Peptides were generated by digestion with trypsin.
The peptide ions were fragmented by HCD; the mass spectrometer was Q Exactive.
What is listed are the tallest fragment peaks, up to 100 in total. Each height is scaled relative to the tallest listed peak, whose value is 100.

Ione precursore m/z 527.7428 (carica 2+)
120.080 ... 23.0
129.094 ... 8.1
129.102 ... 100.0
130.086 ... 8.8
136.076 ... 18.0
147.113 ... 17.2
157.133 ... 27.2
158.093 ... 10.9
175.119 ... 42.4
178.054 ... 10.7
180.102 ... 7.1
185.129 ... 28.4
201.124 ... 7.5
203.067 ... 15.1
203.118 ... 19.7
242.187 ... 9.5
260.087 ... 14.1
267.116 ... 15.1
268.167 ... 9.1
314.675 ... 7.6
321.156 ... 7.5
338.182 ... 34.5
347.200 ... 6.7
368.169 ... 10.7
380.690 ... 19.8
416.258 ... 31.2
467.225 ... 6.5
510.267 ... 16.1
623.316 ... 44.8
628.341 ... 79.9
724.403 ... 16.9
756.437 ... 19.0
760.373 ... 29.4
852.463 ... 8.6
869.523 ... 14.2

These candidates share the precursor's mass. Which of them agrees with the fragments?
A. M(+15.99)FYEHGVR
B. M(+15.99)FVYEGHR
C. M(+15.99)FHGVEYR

Choose C, M(+15.99)FHGVEYR.

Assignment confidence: 0.99
Fragment matches: immonium F at 120.080, immonium Y at 136.076, y1-NH3+ at 158.093, y1+ at 175.119, a2+ at 267.116, y2-NH3+ at 321.156, y2+ at 338.182, b3-CH4SO+ at 368.169, y6++ at 380.690, y3+ at 467.225, y5+ at 623.316, y6+ at 760.373